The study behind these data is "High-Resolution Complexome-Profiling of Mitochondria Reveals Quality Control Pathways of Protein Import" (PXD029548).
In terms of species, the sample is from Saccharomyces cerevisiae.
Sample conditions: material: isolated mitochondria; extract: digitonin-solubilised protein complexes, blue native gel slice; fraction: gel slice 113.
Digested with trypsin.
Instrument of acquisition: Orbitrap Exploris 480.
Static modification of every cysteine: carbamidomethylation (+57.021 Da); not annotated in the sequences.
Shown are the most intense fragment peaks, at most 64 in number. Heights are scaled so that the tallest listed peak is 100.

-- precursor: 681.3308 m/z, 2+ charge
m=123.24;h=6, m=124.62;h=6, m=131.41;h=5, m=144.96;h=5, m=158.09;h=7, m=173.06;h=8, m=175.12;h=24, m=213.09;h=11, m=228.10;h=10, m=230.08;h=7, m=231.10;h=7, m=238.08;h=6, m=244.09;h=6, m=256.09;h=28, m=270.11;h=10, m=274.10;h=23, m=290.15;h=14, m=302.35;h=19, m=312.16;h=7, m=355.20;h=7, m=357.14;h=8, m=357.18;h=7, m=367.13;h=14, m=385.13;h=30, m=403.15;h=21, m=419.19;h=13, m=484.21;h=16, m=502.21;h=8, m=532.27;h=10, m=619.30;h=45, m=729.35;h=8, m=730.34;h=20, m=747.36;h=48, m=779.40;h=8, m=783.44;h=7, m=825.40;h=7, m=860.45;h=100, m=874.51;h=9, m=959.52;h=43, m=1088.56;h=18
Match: DGTEVLQSIEDR
Estimated probability: 99%
Elemental formula: C55H92N16O24
Calculated monoisotopic mass: 1360.6470 Da
Precursor mass error: +0.0 ppm
Explained intensity: 77%
Bonds covered: 10 of 11
Source protein: Succinate dehydrogenase [ubiquinone] iron-sulfur subunit, mitochondrial (SDH2, P21801)
Residues: 159-170
Protein's organism: Saccharomyces cerevisiae
Stretches of unproven order: D1-G2
Assigned peaks:
mz,ion
158.09,y1-NH3
173.06,b2
175.12,y1
213.09,int(TE-H2O)
231.10,int(TE)
256.09,b3-H2O
274.10,b3
290.15,y2
385.13,b4-H2O
403.15,b4
419.19,y3
484.21,b5-H2O
502.21,b5
532.27,y4
619.30,y5
729.35,y6-H2O
730.34,y6-NH3
747.36,y6
860.45,y7
959.52,y8
1088.56,y9